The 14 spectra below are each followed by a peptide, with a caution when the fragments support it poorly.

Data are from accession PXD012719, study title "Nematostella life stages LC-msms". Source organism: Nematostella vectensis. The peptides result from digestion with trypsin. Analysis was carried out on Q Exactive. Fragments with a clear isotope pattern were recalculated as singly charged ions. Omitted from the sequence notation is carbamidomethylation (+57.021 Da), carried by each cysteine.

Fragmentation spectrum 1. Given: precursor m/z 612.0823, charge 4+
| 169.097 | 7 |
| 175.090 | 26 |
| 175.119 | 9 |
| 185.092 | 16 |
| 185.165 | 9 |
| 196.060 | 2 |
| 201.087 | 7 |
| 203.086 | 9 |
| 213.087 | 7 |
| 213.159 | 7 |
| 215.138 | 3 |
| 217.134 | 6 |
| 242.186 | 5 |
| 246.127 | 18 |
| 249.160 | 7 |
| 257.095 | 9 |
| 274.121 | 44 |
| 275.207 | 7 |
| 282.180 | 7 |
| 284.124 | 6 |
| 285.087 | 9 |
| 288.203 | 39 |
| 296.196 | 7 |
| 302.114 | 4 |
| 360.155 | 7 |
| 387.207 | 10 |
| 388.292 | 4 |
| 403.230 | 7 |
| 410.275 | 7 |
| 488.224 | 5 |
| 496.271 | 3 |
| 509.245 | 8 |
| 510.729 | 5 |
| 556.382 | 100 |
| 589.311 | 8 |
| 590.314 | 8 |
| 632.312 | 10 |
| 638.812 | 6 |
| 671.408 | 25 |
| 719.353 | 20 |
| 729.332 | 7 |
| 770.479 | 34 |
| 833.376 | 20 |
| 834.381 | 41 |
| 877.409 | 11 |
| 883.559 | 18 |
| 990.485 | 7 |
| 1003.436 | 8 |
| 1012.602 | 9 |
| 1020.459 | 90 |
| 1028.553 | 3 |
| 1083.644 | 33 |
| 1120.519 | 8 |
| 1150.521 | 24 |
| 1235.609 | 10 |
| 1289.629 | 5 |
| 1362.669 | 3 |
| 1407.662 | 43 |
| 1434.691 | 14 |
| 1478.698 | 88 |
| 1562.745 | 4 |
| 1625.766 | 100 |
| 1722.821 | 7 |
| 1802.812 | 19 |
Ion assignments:
556.382	y5
274.121	b2
770.479	y7
1083.644	y10
671.408	y6
1150.521	b10
833.376	b7-NH3
883.559	y8
246.127	a2
387.207	b3
632.312	b11²⁺
1012.602	y9
410.275	int(PALK)
282.180	int(PAL)
275.207	y2
284.124	int(DPA)
1562.745	b14
388.292	y3
1362.669	b12
Shortlist:
#1 LCLYDGKEGNLVAEIVDPALKK [near certain]
Species: Nematostella vectensis

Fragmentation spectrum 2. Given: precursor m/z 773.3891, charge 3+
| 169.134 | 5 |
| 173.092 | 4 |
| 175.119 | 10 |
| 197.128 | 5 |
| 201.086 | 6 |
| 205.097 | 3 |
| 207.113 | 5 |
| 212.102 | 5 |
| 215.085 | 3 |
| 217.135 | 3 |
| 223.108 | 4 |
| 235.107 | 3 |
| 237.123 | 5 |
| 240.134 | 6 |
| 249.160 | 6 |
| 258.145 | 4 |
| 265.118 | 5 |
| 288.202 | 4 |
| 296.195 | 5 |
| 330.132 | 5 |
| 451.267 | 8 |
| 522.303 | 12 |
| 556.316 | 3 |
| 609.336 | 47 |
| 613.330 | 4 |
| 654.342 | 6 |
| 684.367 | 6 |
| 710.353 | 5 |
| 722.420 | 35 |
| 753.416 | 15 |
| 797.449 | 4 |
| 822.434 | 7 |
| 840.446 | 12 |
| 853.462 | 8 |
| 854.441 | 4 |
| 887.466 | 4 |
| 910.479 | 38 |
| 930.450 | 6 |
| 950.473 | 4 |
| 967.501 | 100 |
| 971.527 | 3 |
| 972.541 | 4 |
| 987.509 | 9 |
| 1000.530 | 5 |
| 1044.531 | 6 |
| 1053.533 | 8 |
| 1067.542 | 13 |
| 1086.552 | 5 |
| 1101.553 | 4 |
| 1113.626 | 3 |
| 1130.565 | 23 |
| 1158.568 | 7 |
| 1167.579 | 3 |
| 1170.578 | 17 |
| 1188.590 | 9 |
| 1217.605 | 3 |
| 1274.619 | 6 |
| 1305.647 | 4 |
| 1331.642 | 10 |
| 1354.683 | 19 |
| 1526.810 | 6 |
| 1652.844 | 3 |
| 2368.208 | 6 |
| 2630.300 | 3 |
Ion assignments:
967.501	y9
609.336	y5
910.479	y8
722.420	y6
1130.565	y10
1170.578	b12-H2O
753.416	b7
522.303	y4
840.446	b8
1331.642	y13
175.119	y1
1188.590	b12
987.509	b9
451.267	y3
853.462	y7
822.434	b8-H2O
1044.531	b10
1274.619	y12
201.086	b2
240.134	int(EK-H2O)
654.342	b6
169.134	int(PV-CO)
330.132	b3
197.128	int(PV)
296.195	int(PVV)
207.113	int(SF-CO)
173.092	a2
950.473	y9-NH3
1101.553	b11
288.202	y2
258.145	int(EK)
1217.605	y11
205.097	int(FG)
235.107	int(SF)
Shortlist:
#1 AEEKPVVSFGGSYGGMLSAYLR [near certain]

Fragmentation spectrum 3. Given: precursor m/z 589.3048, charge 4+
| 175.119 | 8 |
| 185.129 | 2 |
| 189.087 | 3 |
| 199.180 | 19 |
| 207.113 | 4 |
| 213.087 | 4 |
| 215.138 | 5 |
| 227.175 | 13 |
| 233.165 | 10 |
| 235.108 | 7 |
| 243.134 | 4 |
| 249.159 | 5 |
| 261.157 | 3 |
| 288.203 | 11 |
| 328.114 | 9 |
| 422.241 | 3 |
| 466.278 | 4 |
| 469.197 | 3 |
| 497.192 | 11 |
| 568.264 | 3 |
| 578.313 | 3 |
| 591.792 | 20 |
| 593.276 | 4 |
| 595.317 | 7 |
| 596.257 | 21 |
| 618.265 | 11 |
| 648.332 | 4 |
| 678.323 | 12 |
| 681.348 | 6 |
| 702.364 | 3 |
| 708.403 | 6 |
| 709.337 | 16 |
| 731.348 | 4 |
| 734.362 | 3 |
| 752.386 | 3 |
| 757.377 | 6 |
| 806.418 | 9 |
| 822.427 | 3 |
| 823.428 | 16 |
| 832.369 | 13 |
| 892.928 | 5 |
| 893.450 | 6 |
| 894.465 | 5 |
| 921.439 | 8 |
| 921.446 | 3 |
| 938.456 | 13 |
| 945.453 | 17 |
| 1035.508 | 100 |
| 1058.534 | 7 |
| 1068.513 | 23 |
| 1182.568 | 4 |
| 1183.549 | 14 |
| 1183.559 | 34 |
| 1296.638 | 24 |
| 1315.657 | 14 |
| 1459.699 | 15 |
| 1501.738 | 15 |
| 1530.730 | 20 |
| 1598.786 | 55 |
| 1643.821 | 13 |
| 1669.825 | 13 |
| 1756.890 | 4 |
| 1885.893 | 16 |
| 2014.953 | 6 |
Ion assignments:
1598.786	y13
199.180	a2
1885.893	y16
1501.738	y12
1315.657	y11
227.175	b2
1669.825	y14
2014.953	y17
892.928	y15²⁺
578.313	y10²⁺
422.241	y4
Shortlist:
#1 LLIETDAPWCEIRPTHAGFK [near certain]
Species: Nematostella vectensis
Further peaks fit a co-eluting peptide: TSGKVEDDLIIFPDDIEYKR [z=4] - y1 175.119, b2 189.087, y3 466.278, y4 595.317, y5 708.403, y6 823.428, b8 832.369, y7 938.456, b9 945.453, y8 1035.508, b10 1058.534

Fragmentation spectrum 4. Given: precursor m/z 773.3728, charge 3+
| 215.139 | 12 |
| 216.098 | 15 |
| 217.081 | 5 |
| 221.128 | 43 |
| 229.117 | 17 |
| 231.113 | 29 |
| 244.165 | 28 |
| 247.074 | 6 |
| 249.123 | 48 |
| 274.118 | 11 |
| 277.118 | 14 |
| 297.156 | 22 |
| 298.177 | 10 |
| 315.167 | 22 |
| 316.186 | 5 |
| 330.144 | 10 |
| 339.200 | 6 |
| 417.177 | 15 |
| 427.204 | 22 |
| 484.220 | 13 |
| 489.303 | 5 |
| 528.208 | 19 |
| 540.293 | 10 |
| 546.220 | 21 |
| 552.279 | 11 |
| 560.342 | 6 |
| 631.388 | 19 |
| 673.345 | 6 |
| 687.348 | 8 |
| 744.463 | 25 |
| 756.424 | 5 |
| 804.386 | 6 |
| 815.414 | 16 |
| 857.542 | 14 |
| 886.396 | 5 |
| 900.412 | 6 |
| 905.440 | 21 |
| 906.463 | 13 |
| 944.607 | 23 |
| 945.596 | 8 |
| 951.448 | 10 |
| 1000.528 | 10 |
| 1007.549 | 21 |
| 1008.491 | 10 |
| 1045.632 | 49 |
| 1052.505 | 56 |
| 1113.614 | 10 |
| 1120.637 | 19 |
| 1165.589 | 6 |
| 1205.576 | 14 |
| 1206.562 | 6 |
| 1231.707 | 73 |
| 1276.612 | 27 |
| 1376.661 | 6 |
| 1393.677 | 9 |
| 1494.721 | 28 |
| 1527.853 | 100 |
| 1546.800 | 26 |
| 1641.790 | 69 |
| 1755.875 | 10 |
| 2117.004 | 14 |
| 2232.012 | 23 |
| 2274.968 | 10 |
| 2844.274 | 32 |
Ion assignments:
1641.790	y15
1052.505	y9
249.123	a2
244.165	y2
1494.721	y14
315.167	int(DAK)
546.220	b5-H2O
905.440	y8
216.098	int(TGG)
277.118	b2
330.144	b3-H2O
1393.677	y13
804.386	y7
1165.589	y10
673.345	y6
Shortlist:
#1 EFADTIFTGGNIFTMDDAKPK [near certain]

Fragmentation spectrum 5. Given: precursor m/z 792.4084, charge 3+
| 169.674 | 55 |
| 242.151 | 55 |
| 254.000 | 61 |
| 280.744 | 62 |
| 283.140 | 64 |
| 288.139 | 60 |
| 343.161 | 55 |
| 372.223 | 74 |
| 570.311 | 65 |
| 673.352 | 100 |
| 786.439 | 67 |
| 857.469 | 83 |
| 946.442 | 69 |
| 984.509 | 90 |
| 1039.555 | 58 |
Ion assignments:
673.352	y7
857.469	y9
372.223	y4
786.439	y8
242.151	int(GAL)
Shortlist:
#1 SAEFTVNALEAGSGALALSVDGPAK [toss-up]

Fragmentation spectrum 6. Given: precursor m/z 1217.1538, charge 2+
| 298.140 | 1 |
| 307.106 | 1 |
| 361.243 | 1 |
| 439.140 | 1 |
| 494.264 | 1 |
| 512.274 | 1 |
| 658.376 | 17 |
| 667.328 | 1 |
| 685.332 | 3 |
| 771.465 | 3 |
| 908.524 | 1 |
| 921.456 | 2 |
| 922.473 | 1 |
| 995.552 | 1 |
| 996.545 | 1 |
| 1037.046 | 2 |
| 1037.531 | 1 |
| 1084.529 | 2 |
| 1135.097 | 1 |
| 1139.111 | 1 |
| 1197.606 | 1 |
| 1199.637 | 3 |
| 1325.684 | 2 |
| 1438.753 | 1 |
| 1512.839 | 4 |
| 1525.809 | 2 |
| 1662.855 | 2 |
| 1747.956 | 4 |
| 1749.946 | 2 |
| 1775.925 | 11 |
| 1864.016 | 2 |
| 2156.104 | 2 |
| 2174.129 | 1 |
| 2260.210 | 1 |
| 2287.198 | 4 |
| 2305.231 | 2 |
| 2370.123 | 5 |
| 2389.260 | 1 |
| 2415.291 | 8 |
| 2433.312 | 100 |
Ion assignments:
2433.312	parent
658.376	y6
1775.925	b16
2287.198	b21
1512.839	y13
771.465	y7
685.332	b7
921.456	b9
1662.855	b15
1864.016	y16
1037.046	b19²⁺
1084.529	b10
1325.684	b12
2156.104	b20-H2O
1525.809	b14
908.524	y8
1139.111	y20²⁺
996.545	y17²⁺
2174.129	b20
2260.210	y20-NH3
1197.606	b11
995.552	y9
667.328	b7-H2O
1438.753	b13
361.243	y3
512.274	int(PAETL)
1135.097	b21-H2O²⁺
298.140	int(PAE)
Shortlist:
#1 GVGPMKDHVYLQLSHLPAETLK [near certain]
Species: Nematostella vectensis

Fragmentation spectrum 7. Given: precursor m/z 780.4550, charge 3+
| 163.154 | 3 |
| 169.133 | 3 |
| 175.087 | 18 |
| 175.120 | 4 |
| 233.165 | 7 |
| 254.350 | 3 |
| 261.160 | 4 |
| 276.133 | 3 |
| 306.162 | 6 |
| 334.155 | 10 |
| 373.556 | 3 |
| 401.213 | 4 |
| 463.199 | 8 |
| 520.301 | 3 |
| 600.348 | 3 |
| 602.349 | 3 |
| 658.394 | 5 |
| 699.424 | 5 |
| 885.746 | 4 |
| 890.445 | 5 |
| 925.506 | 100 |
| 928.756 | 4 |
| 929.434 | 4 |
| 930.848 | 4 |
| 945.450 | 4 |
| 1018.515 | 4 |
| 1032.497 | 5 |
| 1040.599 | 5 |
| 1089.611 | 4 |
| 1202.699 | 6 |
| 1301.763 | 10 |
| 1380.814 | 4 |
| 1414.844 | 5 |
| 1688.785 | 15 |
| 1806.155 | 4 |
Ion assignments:
925.506	y8
1301.763	b11
233.165	a2
1202.699	b10
1414.844	b12
699.424	y6
261.160	b2
175.120	y1
401.213	y3
600.348	y5
602.349	b5
Shortlist:
#1 FLEVLRPFISVLPEVAKPER [very likely]
Species: Nematostella vectensis

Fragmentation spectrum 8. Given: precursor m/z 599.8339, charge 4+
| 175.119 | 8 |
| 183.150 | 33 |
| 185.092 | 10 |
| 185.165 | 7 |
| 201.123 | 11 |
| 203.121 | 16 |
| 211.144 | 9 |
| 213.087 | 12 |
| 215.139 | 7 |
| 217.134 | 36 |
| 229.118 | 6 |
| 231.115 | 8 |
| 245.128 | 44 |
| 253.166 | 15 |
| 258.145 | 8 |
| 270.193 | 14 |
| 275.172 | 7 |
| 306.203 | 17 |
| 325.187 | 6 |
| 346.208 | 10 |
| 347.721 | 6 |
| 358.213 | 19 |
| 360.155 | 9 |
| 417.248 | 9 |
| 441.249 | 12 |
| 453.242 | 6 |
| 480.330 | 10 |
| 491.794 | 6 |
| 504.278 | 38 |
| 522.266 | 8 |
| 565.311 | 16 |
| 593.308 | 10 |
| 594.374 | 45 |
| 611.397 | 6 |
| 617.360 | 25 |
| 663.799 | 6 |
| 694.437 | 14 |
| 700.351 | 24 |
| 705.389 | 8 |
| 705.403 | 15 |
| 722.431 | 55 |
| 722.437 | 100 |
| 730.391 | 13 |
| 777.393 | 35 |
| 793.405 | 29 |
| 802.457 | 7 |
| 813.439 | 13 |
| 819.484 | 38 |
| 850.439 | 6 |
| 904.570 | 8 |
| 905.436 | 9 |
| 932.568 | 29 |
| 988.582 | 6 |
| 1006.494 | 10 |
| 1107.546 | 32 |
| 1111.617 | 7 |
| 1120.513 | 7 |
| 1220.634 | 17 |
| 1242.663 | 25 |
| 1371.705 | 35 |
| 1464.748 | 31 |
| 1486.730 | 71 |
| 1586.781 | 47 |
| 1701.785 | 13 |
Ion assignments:
722.431	b6
594.374	b5
504.278	y5
819.484	b7
777.393	y7
1107.546	y10
1464.748	y13
932.568	b8
617.360	y6
358.213	int(IPF)
1220.634	y11
705.403	b6-NH3
253.166	b2-NH3
270.193	b2
694.437	a6
480.330	b4
1006.494	y9
346.208	y3
417.248	y4
175.119	b3-H2O²⁺
258.145	y2-NH3
904.570	a8
275.172	y2
802.457	b7-NH3
325.187	int(PLN)
Shortlist:
#1 LRPLNQPIPFLTTQCISAAQK [near certain]
Species: Nematostella vectensis

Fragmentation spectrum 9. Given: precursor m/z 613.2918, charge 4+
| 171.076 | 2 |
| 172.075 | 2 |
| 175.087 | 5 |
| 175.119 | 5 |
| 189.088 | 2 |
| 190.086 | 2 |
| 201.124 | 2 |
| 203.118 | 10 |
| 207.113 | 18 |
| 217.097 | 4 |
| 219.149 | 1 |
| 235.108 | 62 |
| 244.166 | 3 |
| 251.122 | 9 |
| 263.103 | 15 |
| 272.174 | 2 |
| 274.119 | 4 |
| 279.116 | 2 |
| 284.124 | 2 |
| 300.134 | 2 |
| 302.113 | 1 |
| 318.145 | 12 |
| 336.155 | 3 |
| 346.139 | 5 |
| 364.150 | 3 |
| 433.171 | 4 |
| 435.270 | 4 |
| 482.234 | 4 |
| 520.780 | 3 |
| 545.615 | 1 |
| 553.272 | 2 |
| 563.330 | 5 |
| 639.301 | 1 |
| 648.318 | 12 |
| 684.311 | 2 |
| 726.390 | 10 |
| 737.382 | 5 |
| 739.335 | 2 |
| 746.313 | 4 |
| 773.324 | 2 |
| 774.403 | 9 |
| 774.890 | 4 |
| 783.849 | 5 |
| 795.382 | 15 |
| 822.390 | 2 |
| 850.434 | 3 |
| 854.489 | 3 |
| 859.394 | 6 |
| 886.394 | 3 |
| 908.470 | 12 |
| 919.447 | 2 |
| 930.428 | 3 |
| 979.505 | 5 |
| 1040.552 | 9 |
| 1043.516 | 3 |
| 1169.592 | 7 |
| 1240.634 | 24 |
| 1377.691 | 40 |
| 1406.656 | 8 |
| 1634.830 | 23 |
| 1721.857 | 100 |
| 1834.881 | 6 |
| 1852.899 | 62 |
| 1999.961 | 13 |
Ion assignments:
1721.857	y15
235.108	a2
1852.899	y16
1377.691	y11
1240.634	y10
1634.830	y14
263.103	b2
1999.961	y17
726.390	y5
1040.552	y8
251.122	int(FM-CO)
774.403	y13²⁺
1169.592	y9
1834.881	y16-H2O
737.382	y12-NH3²⁺
563.330	y4
175.119	y1
346.139	b3-H2O
433.171	b4-H2O
435.270	y3
520.780	y8²⁺
336.155	a3
854.489	y6
364.150	b3
171.076	int(TS-H2O)
279.116	int(FM)
189.088	int(TS)
545.615	y14³⁺
Shortlist:
#1 DFTSFMSSGIHAEGEKYQFLR [near certain]
Species: Nematostella vectensis

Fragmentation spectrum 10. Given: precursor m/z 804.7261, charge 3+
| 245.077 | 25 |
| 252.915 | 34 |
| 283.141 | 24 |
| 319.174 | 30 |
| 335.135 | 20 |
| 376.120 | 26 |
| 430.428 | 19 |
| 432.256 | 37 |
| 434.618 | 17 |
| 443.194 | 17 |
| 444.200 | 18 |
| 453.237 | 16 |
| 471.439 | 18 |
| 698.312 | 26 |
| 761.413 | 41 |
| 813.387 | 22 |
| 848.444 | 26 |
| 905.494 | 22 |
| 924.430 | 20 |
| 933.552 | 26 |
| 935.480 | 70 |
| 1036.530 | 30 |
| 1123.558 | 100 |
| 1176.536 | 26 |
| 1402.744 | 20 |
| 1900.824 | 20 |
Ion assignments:
1123.558	y11
935.480	y9
761.413	y7
432.256	y4
319.174	y3
1036.530	y10
1176.536	b10
848.444	y8
376.120	b3
698.312	b6-H2O
245.077	b2
Shortlist:
#1 EDMINLLSEMISTSSDTILGSR [very likely]
Species: Nematostella vectensis

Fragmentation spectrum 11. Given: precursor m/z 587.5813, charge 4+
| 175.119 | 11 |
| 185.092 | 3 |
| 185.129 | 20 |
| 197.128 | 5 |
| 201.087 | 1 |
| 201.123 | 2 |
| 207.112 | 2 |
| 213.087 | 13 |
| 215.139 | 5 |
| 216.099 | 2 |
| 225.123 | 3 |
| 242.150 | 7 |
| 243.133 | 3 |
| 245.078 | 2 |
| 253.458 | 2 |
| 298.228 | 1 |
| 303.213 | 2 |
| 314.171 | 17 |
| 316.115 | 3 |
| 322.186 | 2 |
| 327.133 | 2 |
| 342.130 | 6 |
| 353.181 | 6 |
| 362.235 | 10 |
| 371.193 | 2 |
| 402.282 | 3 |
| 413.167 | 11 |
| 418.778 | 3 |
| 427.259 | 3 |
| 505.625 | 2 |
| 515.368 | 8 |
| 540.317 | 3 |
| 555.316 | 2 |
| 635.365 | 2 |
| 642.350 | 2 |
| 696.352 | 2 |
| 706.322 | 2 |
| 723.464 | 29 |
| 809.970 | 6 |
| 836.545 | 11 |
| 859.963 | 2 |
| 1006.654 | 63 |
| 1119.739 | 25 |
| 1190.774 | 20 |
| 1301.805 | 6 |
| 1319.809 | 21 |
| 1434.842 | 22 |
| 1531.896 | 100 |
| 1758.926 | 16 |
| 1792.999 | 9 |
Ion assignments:
1531.896	y14
1006.654	y9
723.464	y6
1119.739	y10
1434.842	y13
1319.809	y12
185.129	b2
1190.774	y11
314.171	b3
213.087	int(PD)
836.545	y7
413.167	int(PDEA)
175.119	y1
362.235	y6²⁺
1792.999	y17
515.368	y4
242.150	int(IQ)
1301.805	y12-H2O
342.130	int(PDE)
353.181	int(EIQ-H2O)
809.970	y15²⁺
215.139	int(LE-CO)
185.092	int(SP)
316.115	int(DEA)
540.317	y15³⁺
427.259	b4
418.778	y7²⁺
243.133	int(LE)
225.123	int(LE-H2O)
402.282	y3
245.078	int(DE)
555.316	b5
642.350	b6
303.213	y2
371.193	int(EIQ)
322.186	int(LHA)
216.099	int(QS)
201.087	int(EA)
Shortlist:
#1 ALEIQSSSPDEAIGLLHAIVKR [near certain]
Species: Nematostella vectensis

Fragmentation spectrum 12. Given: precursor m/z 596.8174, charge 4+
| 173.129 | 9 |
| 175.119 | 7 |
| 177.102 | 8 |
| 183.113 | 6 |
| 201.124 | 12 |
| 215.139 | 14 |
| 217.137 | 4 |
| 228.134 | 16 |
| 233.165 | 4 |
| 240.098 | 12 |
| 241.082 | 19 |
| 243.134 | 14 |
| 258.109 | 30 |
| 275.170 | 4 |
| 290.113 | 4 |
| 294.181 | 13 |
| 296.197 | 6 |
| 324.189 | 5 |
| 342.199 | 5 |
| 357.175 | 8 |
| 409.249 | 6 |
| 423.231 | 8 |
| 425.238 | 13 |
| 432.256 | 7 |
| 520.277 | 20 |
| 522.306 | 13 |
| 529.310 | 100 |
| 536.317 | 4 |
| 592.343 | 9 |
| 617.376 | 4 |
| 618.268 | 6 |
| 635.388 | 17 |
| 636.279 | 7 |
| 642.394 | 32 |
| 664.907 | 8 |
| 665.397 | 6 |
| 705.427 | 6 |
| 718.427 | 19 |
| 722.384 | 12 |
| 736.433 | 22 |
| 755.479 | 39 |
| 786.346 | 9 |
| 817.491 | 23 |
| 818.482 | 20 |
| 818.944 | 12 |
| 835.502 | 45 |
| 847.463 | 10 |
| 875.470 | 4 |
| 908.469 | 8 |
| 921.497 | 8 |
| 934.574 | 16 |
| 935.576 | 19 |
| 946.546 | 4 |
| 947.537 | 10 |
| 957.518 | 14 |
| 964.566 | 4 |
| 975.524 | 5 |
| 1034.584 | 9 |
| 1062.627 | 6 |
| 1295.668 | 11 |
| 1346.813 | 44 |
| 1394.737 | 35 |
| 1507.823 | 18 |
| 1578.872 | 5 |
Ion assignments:
1394.737	y11
520.277	y4
1507.823	y12
294.181	y2
1295.668	y10
636.279	b5
618.268	b5-H2O
1578.872	y13
Shortlist:
#1 QCFLSLGALVNRITYQPEFK [very likely]
Species: Nematostella vectensis

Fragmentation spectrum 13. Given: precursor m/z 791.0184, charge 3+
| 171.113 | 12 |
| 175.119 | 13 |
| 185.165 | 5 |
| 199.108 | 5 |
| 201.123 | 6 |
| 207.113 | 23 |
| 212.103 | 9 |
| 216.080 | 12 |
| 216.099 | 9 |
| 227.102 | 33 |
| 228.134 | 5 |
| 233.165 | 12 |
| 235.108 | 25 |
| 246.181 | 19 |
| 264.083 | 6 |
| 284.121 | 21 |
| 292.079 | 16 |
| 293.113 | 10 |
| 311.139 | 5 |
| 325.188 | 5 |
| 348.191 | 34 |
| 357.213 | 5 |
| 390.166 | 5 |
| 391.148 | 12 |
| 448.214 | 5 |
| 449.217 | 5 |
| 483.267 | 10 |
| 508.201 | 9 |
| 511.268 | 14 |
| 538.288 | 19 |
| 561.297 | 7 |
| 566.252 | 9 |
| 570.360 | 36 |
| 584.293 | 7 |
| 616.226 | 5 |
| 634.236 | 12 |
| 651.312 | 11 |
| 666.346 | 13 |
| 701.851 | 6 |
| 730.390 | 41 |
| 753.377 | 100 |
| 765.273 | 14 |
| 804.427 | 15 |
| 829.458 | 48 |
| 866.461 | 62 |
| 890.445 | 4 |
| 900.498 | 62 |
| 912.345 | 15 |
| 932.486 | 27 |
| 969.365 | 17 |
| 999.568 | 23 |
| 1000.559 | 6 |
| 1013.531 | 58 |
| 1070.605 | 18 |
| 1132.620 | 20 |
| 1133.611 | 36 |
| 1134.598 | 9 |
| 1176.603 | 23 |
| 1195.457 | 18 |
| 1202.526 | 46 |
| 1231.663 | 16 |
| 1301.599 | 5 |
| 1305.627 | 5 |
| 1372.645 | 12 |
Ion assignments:
753.377	y6
866.461	y7
1013.531	y8
348.191	int(FLS)
1176.603	y9
538.288	y4
246.181	y2
1195.457	b10
969.365	b8
292.079	b2
912.345	b7
765.273	b6
666.346	y5
391.148	b3
634.236	b5
508.201	int(SQYE)
264.083	a2
701.851	y11²⁺
357.213	y3-H2O
1305.627	y10
390.166	int(PEY)
616.226	b5-H2O
Shortlist:
#1 CMVQDMFGPEYFLSQYEVK [near certain]
Species: Nematostella vectensis

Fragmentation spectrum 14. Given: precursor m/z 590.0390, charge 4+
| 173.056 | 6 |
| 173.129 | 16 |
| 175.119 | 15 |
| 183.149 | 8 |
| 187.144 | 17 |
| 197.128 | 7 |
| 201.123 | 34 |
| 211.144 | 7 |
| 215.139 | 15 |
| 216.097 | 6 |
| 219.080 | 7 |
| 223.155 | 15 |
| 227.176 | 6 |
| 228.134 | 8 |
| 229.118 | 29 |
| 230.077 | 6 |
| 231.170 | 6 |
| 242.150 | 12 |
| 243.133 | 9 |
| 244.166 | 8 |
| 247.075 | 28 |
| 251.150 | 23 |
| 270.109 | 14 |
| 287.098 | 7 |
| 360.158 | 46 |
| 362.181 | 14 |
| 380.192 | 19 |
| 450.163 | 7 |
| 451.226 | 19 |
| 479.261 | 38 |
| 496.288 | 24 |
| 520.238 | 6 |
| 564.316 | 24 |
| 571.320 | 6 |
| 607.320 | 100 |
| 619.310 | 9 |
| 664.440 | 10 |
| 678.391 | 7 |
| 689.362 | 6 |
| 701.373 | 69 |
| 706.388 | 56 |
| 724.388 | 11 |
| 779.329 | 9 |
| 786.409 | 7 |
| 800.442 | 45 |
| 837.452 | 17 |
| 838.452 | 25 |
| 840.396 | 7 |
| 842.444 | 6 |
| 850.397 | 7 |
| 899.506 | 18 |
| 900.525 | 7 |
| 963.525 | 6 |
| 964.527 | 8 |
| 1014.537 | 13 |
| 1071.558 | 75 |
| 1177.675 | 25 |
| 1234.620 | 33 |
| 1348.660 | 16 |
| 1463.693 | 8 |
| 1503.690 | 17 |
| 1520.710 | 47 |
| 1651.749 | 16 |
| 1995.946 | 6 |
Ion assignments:
607.320	b5
1071.558	y9
701.373	y5
706.388	b6
1520.710	y13
800.442	y6
479.261	b4
201.123	int(EV-CO)
1234.620	y10
229.118	int(EV)
564.316	y4
251.150	b2
451.226	y3
380.192	b3
899.506	y7
1503.690	y13-NH3
1348.660	y11
1651.749	y14
175.119	y1
215.139	int(IE-CO)
223.155	a2
362.181	b3-H2O
1014.537	y8
243.133	int(IE)
1463.693	y12
228.134	int(VQ)
678.391	a6
287.098	int(GDN)
450.163	int(GDNY)
173.056	int(GD)
230.077	int(DN)
689.362	b6-NH3
Shortlist:
#1 HIEVQVMGDNYGDVVHLFER [near certain]